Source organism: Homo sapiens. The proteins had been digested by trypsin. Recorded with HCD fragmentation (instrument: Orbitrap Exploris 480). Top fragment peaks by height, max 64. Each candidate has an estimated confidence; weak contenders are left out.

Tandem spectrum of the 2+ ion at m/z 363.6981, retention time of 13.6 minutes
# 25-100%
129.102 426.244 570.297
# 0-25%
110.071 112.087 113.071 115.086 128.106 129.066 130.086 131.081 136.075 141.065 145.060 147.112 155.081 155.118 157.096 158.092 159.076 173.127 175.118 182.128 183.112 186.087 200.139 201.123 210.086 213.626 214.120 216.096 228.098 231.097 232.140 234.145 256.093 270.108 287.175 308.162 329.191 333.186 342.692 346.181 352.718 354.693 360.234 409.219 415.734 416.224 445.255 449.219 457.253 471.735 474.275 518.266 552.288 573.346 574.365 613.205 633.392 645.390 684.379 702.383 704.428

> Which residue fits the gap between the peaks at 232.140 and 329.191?
Spacing 97.051 -> proline (P), residue mass 97.053.

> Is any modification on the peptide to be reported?
No, there is none to report.

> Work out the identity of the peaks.
y1 175.118; y2 232.140; y3 329.191; y4 426.244; y4++ 213.626; y6 570.297; b2 157.096; b3 214.120; y1-NH3 158.092; y4-NH3 409.219; a2 129.102; p-H2O++ 354.693; immonium R-NH3 112.087

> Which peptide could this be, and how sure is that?
GVGSPPGR
Certainty: 99%

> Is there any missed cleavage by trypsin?
No missed sites.

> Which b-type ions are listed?
b2 and b3.

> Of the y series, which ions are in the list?
y1, y2, y3, y4 and y6.